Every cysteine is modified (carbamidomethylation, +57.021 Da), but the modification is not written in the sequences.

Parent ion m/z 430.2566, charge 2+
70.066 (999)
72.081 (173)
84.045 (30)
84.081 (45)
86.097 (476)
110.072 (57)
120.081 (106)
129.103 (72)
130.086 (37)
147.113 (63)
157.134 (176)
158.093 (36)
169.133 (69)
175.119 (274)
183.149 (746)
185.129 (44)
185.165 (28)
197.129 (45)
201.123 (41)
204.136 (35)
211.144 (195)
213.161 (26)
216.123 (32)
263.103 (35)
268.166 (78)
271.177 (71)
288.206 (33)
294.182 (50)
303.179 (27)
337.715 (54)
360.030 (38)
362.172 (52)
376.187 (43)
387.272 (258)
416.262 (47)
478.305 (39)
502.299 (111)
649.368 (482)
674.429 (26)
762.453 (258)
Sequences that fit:
#1 PLFDVIR: 0.99
Formula: C41H66N10O10
Monoisotopic mass: 858.4963 Da
Intensity explained: 80%
Backbone bonds with an ion: 6 of 6
Source protein: Eukaryotic translation initiation factor 4E-1 (ife-1, O45551)
Organism: Caenorhabditis elegans
Fragment matches:
- y1, 175.119
- y2, 288.206
- y3, 387.272
- y4, 502.299
- y5, 649.368
- y6, 762.453
- b2, 211.144
- y1-NH3, 158.093
- y2-NH3, 271.177
- a2, 183.149
- internal VI-CO, 185.165
- internal VI, 213.161
- internal FD, 263.103
- internal FDV, 362.172
- internal LFD, 376.187
- imm. P, 70.066
- imm. V, 72.081
- imm. L/I, 86.097
- imm. F, 120.081

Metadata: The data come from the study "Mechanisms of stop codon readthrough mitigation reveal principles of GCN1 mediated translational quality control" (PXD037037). Species listed for the study: Caenorhabditis elegans and Homo sapiens. The digestion used trypsin. Fragment spectra were generated by HCD and measured on Q Exactive HF.